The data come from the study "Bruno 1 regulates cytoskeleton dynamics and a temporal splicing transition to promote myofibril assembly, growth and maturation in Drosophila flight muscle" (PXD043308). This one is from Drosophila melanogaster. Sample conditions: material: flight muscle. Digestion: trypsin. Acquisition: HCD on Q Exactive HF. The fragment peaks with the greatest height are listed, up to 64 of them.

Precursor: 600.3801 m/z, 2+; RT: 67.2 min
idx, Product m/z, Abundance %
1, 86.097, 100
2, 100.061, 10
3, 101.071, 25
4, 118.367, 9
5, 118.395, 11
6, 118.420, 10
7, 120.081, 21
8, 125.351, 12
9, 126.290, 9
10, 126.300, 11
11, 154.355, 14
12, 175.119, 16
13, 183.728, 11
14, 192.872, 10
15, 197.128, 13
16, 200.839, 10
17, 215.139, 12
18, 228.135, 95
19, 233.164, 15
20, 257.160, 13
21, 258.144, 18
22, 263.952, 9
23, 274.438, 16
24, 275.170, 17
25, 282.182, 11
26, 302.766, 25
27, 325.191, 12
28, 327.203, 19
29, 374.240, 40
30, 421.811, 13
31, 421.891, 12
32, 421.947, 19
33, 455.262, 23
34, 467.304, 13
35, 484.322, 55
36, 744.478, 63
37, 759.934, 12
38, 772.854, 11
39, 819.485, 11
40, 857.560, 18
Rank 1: LTQIFLPLVR
Est. probability: 99%
Modified residues: none
Molecular formula: C58H98N14O13
Precursor mass error: +1.6 ppm
Cleavages seen: 5 of 9
Protein match: GH26015p (Dmel\CG8888, Q7K3N4)
Protein's organism: Drosophila melanogaster
Observed mass: 1198.746 Da
Annotated peaks: imm. L/I (86.10) | imm. Q (101.07) | imm. F (120.08) | y1 (175.12) | b2-H2O (197.13) | b2 (215.14) | y2-NH3 (257.16) | b3-H2O (325.19) | y4-NH3 (467.30) | y4 (484.32) | y6 (744.48) | y7 (857.56)